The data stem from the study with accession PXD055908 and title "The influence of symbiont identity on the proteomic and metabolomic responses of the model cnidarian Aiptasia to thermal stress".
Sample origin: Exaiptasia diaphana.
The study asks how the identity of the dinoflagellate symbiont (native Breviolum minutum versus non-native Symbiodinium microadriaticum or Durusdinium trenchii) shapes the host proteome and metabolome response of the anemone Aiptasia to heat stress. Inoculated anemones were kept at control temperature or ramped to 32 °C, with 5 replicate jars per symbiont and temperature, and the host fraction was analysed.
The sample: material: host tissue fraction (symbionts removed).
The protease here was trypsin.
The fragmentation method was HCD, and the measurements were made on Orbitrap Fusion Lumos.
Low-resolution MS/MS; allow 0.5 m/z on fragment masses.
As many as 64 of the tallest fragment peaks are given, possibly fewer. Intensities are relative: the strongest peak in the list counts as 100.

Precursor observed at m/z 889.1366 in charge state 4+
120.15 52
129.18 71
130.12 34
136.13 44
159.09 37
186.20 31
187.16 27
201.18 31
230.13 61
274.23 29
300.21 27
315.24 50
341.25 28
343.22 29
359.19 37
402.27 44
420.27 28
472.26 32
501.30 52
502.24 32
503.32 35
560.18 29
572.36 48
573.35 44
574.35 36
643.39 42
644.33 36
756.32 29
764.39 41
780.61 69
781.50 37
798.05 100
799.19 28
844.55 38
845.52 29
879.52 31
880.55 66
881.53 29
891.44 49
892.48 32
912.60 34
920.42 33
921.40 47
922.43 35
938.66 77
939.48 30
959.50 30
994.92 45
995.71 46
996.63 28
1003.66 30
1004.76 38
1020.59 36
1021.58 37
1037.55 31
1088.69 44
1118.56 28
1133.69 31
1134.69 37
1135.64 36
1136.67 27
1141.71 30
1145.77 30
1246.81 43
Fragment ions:
| m/z | ion |
|---|---|
| 420.27 | y3 |
| 764.39 | y7 |
| 1118.56 | y9 |
| 560.18 | y9++ |
| 938.66 | y16++ |
| 1145.77 | y19++ |
| 230.13 | b3 |
| 343.22 | b4 |
| 472.26 | b5 |
| 129.18 | y1-H2O |
| 994.92 | y17++ or y26+++ |
| 120.15 | immonium F |
| 159.09 | immonium W |
Peptide call: GGDIETSANAFSNDWISTKPTQDC(cam)H(cam)GGDDWSK
How sure: doubtful, 35%
Lower-ranked matches: none of these (leaning, 65%)
Precursor neutral mass: 3552.517 Da